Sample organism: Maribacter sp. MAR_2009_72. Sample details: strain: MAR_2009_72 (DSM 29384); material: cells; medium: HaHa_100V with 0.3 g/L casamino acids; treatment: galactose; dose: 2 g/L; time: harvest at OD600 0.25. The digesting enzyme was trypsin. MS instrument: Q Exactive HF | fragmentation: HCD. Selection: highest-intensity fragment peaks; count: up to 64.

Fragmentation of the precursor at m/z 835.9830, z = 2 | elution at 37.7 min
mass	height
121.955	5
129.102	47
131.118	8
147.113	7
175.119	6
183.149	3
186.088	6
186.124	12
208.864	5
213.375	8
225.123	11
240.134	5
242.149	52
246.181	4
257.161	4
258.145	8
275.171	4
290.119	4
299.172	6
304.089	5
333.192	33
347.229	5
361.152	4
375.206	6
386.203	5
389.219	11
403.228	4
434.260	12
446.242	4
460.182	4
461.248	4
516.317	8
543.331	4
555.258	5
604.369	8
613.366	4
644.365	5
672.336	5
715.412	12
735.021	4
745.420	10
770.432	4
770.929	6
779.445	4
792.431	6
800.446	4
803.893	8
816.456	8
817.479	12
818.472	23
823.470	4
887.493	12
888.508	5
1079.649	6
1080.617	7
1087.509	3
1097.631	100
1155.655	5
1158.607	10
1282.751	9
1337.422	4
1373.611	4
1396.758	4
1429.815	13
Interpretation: IQFGKPIAATQLQQK 99%
Modified residues: none
Chemical formula: C76H127N21O21
Theoretical neutral mass: 1669.9515 Da
Bonds covered: 13 of 14
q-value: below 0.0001
Source protein: glutaryl-CoA dehydrogenase (ETF) (SAMN05192540_1636, A0A1H4MIR2)
Protein positions: 277-291
Order not shown by the fragments: P6-I7
Labelled peaks: 147.11 [y(1) +K] | 275.17 [y(2) +Q] | 403.23 [y(3) +Q] | 516.32 [y(4) +L] | 644.37 [y(5) +Q] | 745.42 [y(6) +T] | 816.46 [y(7) +A] | 887.49 [y(8) +A] | 1097.63 [y(10) +PI] | 613.37 [y(11)²⁺ +K] | 1282.75 [y(12) +G] | 1429.82 [y(13) +F] | 715.41 [y(13)²⁺] | 779.45 [y(14)²⁺ +Q] | 242.15 [b(2) +IQ] | 389.22 [b(3) +F] | 446.24 [b(4) +G] | 1155.66 [b(11)] | 129.10 [y(1)-H2O] | 257.16 [y(2)-H2O] | 258.15 [y(2)-NH3] | 386.20 [y(3)-NH3] | 770.43 [y(14)-H2O²⁺] | 770.93 [y(14)-NH3²⁺] | 225.12 [b(2)-NH3] | 186.12 [int(GK)] | 333.19 [int(FGK)] | 461.25 [int(QFGK)]